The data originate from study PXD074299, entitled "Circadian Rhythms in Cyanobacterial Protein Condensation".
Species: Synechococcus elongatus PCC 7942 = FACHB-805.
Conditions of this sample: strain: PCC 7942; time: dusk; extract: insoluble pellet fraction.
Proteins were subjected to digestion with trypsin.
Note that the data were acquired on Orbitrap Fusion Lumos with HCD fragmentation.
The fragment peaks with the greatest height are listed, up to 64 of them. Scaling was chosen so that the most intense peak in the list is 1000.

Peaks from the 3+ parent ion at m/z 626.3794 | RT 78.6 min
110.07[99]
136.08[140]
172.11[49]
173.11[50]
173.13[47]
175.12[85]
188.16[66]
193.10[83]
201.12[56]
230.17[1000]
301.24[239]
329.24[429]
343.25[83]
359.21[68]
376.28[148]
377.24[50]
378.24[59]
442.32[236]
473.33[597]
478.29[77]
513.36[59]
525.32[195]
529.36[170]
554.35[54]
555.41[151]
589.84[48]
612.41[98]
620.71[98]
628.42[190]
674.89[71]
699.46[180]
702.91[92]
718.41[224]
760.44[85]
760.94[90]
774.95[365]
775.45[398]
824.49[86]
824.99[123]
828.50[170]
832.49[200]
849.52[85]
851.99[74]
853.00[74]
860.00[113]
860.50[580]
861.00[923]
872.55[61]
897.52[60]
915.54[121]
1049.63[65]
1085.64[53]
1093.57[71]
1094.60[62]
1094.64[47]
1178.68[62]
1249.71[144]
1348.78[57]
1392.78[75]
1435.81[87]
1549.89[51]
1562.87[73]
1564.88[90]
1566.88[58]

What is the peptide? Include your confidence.
[+229.1629]-VLSVAESLGYRPK[+229.1629]
Probability correct: 0.99

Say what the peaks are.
[(136.08, "Y immonium"), (173.13, "internal-LS-CO"), (201.12, "internal-LS"), (230.17, "tag ion"), (301.24, "a1"), (329.24, "b1"), (376.28, "y1"), (442.32, "b2"), (473.33, "y2"), (525.32, "y7²⁺"), (529.36, "b3"), (589.84, "y8²⁺"), (612.41, "y3-NH3"), (620.71, "prec-NH3³⁺"), (628.42, "b4"), (674.89, "y10²⁺"), (699.46, "b5"), (702.91, "b11²⁺"), (718.41, "y11²⁺"), (774.95, "y12²⁺"), (775.45, "y12²⁺+i"), (828.50, "b6"), (832.49, "y5-NH3"), (849.52, "y5"), (897.52, "b7-H2O"), (915.54, "b7"), (1049.63, "y7"), (1085.64, "b9"), (1178.68, "y8"), (1249.71, "y9"), (1348.78, "y10"), (1435.81, "y11")]

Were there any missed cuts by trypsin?
None present.

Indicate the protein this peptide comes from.
L-glutamine synthetase (Synpcc7942_2296, Q31KU3), residues 106 to 118; the same sequence is also encoded elsewhere (other genes: 1).

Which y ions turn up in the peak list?
y1, y2, y5, y7, y8, y9, y10, y11 and y12.

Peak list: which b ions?
b1, b2, b3, b4, b5, b6, b7, b9 and b11.